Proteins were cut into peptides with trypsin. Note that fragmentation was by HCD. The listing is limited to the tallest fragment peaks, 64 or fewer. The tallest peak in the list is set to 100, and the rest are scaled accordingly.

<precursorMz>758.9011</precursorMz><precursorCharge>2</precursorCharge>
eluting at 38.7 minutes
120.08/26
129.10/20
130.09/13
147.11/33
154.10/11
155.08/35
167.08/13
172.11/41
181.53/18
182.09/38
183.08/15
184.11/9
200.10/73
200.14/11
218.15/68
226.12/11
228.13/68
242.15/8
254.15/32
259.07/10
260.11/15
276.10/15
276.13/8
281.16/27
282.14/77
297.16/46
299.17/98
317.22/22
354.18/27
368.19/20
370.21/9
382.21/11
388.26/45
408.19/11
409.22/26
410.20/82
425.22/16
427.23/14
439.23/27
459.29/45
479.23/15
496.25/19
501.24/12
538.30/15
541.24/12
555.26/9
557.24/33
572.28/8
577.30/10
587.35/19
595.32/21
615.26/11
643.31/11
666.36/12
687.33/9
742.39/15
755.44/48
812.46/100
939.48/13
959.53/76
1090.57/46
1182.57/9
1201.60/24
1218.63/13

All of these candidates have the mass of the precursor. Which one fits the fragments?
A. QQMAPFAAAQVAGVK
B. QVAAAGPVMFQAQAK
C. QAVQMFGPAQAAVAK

C, sequence QAVQMFGPAQAAVAK. Matched b and y ions: 1 for A, 7 for B and 14 for C.

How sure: very strong
Ions assigned: 120.08 (imm. F) | 129.10 (y1-H2O) | 130.09 (y1-NH3) | 147.11 (y1) | 155.08 (internal-GP) | 172.11 (a2) | 182.09 (b2-H2O) | 183.08 (b2-NH3) | 200.10 (b2) | 200.14 (y2-H2O) | 218.15 (y2) | 226.12 (internal-GPA) | 228.13 (internal-VQ) | 242.15 (internal-AAV) | 260.11 (internal-QM) | 281.16 (b3-H2O) | 282.14 (b3-NH3) | 297.16 (internal-PAQ) | 299.17 (b3) | 317.22 (y3) | 354.18 (internal-GPAQ) | 368.19 (internal-PAQA) | 370.21 (internal-QAAV) | 388.26 (y4) | 409.22 (b4-H2O) | 410.20 (b4-NH3) | 427.23 (b4) | 439.23 (internal-PAQAA) | 459.29 (y5) | 538.30 (internal-PAQAAV) | 541.24 (b5-NH3) | 587.35 (y6) | 687.33 (b6-H2O) | 755.44 (y8) | 812.46 (y9) | 959.53 (y10) | 1090.57 (y11) | 1182.57 (b12-H2O) | 1201.60 (y12-NH3) | 1218.63 (y12)